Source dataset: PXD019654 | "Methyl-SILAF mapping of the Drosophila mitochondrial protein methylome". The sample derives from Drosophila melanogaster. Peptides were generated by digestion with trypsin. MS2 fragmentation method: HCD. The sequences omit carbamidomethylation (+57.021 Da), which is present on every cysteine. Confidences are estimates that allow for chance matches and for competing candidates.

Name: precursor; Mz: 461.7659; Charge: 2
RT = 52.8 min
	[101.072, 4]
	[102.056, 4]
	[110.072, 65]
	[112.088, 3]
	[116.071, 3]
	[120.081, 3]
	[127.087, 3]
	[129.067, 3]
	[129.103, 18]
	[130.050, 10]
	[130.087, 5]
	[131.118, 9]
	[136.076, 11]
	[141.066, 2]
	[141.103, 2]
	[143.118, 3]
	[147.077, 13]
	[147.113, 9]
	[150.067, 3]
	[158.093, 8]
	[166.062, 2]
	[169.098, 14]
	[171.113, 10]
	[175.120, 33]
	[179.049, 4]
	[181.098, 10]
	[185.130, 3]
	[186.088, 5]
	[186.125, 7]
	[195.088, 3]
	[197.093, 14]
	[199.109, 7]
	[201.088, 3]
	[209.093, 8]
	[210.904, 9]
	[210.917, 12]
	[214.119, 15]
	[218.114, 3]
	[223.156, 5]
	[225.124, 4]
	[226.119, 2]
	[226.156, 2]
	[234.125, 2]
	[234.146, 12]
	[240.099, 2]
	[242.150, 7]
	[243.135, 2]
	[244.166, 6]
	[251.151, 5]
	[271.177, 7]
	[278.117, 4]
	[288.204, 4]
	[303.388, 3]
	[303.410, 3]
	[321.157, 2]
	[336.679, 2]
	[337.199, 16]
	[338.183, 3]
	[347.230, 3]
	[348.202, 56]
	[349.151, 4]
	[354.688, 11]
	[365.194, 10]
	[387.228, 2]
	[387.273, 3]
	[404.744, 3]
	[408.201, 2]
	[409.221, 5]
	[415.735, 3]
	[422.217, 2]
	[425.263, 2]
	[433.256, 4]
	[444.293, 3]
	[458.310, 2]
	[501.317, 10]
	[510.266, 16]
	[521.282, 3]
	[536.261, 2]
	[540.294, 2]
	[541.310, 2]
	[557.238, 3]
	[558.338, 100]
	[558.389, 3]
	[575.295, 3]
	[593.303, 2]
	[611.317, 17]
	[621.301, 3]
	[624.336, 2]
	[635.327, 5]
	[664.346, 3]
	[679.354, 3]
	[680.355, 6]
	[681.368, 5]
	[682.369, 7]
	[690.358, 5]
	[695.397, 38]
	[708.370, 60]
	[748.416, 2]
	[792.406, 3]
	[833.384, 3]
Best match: GGLHGNVLR
ID confidence: 0.99
PTMs: none | Chemical formula: C39H67N15O11 | Calculated monoisotopic mass: 921.5144 Da | Precursor error: +3.0 ppm | Share of listed intensity explained: 49% | Bonds covered: 8 of 8 | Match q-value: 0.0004 | Source protein: Alanine--glyoxylate aminotransferase 2, mitochondrial (CG11241, Q95TT3) | Taxon: Drosophila melanogaster | Residues whose order the peaks leave open: none
Annotation: 110.07: immonium H, 112.09: immonium R-NH3, 143.12: internal GL-CO, 158.09: y1-NH3, 171.11: internal GL, 175.12: y1, 186.13: internal NV-CO, 195.09: internal HG, 214.12: internal NV, 223.16: internal LH-CO, 251.15: internal LH, 271.18: y2-NH3, 288.20: y2, 337.20: a4, 348.20: y6 2+, 365.19: b4, 387.27: y3, 404.74: y7 2+, 408.20: internal HGNV, 422.22: b5, 433.26: y8 2+, 501.32: y4, 536.26: b6, 541.31: y5-NH3, 558.34: y5, 635.33: b7, 695.40: y6, 748.42: b8